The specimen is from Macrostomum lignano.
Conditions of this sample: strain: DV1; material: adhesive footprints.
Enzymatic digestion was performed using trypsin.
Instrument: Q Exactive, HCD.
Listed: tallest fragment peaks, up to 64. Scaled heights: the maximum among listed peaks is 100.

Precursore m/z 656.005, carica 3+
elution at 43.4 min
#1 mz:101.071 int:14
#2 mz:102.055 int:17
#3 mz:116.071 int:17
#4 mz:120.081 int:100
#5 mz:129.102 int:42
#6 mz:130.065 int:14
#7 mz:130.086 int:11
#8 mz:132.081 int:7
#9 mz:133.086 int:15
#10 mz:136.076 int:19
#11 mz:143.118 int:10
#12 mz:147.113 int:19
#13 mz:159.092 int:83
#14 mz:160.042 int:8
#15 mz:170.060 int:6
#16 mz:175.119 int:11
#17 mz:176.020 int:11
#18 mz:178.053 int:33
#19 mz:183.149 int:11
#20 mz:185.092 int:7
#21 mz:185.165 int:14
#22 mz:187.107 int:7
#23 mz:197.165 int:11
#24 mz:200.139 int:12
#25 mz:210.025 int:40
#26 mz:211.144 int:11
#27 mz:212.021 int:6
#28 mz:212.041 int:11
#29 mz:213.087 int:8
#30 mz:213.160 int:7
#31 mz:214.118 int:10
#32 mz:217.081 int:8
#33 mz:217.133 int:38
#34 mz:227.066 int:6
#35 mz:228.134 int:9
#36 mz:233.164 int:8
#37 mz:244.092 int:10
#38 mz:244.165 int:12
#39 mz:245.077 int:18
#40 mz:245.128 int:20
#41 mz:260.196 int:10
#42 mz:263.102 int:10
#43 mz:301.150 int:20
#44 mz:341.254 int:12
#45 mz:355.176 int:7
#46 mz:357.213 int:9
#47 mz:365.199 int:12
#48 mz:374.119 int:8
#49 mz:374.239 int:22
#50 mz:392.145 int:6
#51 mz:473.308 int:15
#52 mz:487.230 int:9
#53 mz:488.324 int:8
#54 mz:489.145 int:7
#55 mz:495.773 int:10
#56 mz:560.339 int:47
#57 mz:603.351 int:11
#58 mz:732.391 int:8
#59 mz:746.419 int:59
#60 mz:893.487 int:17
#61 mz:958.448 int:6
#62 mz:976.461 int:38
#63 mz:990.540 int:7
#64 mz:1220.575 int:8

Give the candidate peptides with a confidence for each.
KVLFDEEDPFWSVNIK [high, 99%]

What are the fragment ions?
mz,ion
147.113,y1
260.196,y2
374.239,y3
473.308,y4
560.339,y5
746.419,y6
893.487,y7
990.540,y8
495.773,y8(2+)
341.254,b3
488.324,b4
603.351,b5
732.391,b6
976.461,b8
1220.575,b10
129.102,y1-H2O
130.086,y1-NH3
357.213,y3-NH3
365.199,y6-NH3(2+)
211.144,b2-NH3
958.448,b8-H2O
185.092,int(DP-CO)
185.165,int(VL-CO)
187.107,int(SV)
200.139,int(NI-CO)
213.087,int(DP)
213.160,int(VL)
214.118,int(VN)
217.081,int(DE-CO)
217.133,int(PF-CO)
227.066,int(DE-H2O)
228.134,int(NI)
245.077,int(DE)
245.128,int(PF)
263.102,int(FD)
301.150,int(SVN)
374.119,int(DEE)
392.145,int(FDE)
487.230,int(WSVN)
489.145,int(DEED)
102.055,Imm-E
120.081,Imm-F
159.092,Imm-W

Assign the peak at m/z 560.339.
The ion y5 gives the peak at m/z 560.339; it corresponds to the last 5 residues (SVNIK), charge 1+.

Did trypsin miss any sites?
1 left uncut: after K1.